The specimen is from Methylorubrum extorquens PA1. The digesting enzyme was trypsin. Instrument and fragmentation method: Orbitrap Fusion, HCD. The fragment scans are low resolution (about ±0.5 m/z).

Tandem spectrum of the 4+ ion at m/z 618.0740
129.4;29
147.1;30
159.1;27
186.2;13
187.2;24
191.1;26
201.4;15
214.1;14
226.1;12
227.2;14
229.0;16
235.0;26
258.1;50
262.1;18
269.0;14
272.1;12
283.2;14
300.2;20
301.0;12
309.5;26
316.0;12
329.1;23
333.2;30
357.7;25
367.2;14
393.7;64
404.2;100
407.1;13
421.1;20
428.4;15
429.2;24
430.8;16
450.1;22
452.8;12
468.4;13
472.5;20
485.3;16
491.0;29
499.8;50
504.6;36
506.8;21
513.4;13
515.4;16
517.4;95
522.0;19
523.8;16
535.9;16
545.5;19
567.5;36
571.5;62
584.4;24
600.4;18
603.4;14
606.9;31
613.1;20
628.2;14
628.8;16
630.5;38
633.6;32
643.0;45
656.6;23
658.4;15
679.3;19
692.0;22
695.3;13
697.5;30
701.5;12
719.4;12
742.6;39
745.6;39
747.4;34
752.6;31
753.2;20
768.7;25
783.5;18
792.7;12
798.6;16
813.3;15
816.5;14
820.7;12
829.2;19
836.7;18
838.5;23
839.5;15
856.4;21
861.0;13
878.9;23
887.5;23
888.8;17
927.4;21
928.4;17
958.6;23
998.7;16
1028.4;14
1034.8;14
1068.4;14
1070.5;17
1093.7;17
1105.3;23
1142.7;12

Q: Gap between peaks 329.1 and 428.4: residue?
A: Observed difference: 99.3. Matching residue: valine (V). Residue mass: 99.1.

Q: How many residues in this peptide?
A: 26 amino acid residues.

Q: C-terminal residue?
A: Arginine (R).

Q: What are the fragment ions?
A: 159.1: imm W, 262.1: y(2), 329.1: b(3), 333.2: y(3), 404.2: y(4), 428.4: b(4), 517.4: y(5), 571.5: b(12)^2, 606.9: b(13)^2, 630.5: y(6), 692.0: b(15)^2, 745.6: y(7), 747.4: b(16)-18^2, 816.5: y(8), 887.5: y(9), 927.4: b(10), 958.6: y(10)

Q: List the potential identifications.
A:
1. AAWVKGGAADVDAAVEAAADLLAASR (0.99)

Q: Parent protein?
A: Tungsten-containing formylmethanofuran dehydrogenase, subunit B (Mext_1827, A0ABF7PFG9), residues 2 to 27.